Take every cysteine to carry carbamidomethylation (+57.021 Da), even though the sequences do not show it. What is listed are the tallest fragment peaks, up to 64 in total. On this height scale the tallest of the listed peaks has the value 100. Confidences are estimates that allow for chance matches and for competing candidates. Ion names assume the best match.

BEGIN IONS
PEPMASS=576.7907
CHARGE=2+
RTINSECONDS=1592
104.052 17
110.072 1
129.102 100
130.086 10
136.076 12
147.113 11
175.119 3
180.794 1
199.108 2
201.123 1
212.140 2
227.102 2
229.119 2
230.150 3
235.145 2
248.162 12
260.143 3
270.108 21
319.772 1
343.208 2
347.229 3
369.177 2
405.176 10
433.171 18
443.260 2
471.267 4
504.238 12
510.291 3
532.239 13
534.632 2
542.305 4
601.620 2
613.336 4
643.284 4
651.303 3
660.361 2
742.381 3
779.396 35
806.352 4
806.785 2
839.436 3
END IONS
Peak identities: 147.11 y1, 248.16 y2, 347.23 y3, 510.29 y4, 779.40 y7, 643.28 b7, 806.35 b8, 129.10 y1-H2O, 130.09 y1-NH3, 230.15 y2-H2O, 270.11 int PGD, 433.17 int PGDY, 532.24 int PGDYV, 104.05 M immonium, 136.08 Y immonium
Top hit: GGMKPGDYVTK
Confidence: very strong, 99%
Mass error: +2.0 ppm | Share of listed intensity explained: 77% | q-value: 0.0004 | From protein: Do family serine endopeptidase (FUT82_02860, A0A0B7GXS8) | Protein positions: 342-352 | Observed mass: 1151.567 Da

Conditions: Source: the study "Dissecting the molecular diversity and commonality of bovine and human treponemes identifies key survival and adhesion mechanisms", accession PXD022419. Sample conditions: material: cell pellet. Protein digestion was performed with trypsin. The spectra were recorded on Q Exactive.